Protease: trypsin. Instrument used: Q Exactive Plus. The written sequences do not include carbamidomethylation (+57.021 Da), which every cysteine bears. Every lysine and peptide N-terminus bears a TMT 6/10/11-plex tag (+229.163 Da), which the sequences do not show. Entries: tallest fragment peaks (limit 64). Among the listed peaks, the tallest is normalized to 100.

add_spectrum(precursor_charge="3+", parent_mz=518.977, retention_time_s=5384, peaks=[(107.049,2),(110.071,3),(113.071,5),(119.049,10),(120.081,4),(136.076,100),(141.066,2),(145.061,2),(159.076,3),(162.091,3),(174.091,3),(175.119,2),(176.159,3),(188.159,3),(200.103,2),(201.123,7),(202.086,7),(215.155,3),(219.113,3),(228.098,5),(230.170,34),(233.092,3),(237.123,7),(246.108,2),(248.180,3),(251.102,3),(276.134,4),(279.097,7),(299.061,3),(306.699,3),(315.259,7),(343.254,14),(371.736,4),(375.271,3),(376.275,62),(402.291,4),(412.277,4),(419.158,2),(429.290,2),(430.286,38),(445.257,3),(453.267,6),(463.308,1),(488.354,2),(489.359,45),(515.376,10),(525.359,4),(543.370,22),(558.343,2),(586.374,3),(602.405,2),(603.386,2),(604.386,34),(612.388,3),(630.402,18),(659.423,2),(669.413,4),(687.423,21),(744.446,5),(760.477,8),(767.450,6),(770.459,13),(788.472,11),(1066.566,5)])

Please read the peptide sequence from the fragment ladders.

Precursor: m/z 518.977; charge: 3+; neutral mass: 1553.909 Da.

Stepping through the y ions from the C-terminus, beginning from water plus a proton (19.018):
y1 376.275: +357.257 = K(+229.16)
y2 489.359: +113.084 = L/I
y3 604.386: +115.027 = D
y4 767.450: +163.064 = Y
Taking the last y ion from MH+ leaves 787.47 = an unassigned stretch

b-ion ladder, read starting at the N-terminus, from a single proton (1.007):
b1 343.254: +342.247 = L/I with the terminal +229.16
b2 430.286: +87.032 = S
b3 543.370: +113.084 = L/I
b4 630.402: +87.032 = S
b5 687.423: +57.021 = G
b6 788.472: +101.049 = T
b8 1066.566: +278.094 = tentatively D + Y, or F + M, or M + M(+15.99), order unknown
Mass difference, last b ion to MH+ minus H2O: 470.34 = tentatively K(+229.16) + L/I, order unknown

The peptide assignment is LSISGTYDLK, for which the calculated mass is 1553.907 Da. Note that the steps do not separate L from I.

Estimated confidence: confident, 99%
Labelled peaks: imm. Y at 136.08, y1 at 376.28, y2 at 489.36, b2 at 430.29, y3 at 604.39, cleaved tag at 230.17, b3 at 543.37, b5 at 687.42, b4 at 630.40, b1 at 343.25, b6-H2O at 770.46, b6 at 788.47, a3 at 515.38, a6 at 760.48, a1 at 315.26, internal SI at 201.12, internal YD at 279.10, y4 at 767.45, internal SGT-H2O at 228.10, b8 at 1066.57, b5-H2O at 669.41, b2-H2O at 412.28, a2 at 402.29, b3-H2O at 525.36, y3-H2O at 586.37, b4-H2O at 612.39, internal YD-CO at 251.10, internal GT at 159.08, a4 at 602.41, internal SG at 145.06, internal GT-H2O at 141.07, internal SGT at 246.11